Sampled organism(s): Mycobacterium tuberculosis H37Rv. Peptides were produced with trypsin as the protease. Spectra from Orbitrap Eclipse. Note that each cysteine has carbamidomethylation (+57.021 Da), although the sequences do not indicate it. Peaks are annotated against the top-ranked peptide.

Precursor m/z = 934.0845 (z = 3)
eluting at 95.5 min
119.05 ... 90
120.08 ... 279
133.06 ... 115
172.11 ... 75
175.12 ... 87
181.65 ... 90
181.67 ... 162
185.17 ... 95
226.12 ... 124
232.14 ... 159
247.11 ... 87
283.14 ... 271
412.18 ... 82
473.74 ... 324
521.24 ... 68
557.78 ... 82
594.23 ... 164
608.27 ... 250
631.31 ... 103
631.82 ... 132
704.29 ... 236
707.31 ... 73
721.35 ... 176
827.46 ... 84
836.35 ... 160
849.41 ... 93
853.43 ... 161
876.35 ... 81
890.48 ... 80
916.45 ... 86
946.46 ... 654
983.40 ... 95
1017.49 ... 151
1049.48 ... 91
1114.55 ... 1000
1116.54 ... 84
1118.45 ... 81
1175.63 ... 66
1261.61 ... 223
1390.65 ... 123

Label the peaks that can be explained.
{"175.12": "y1+ +R", "232.14": "y2+ +G", "521.24": "y5+ +SSD", "608.27": "y6+ +S", "721.35": "y7+ +L", "849.41": "y8+ +Q", "946.46": "y9+ +P", "473.74": "y9++", "1017.49": "y10+ +A", "1114.55": "y11+ +P", "557.78": "y11++", "1261.61": "y12+ +F", "631.31": "y12++", "1390.65": "y13+ +E", "704.29": "b6+", "226.12": "internal-QP", "283.14": "internal-PGQ", "594.23": "internal-PGM[Oxidation]YE", "707.31": "internal-PGM[Oxidation]YEL", "120.08": "imm. F"}

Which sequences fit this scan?
EYEPGQPGM[Oxidation]YELEFPAPQLSSSDGR
ID confidence: 99%

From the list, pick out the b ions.
b6.

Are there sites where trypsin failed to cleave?
No site was missed.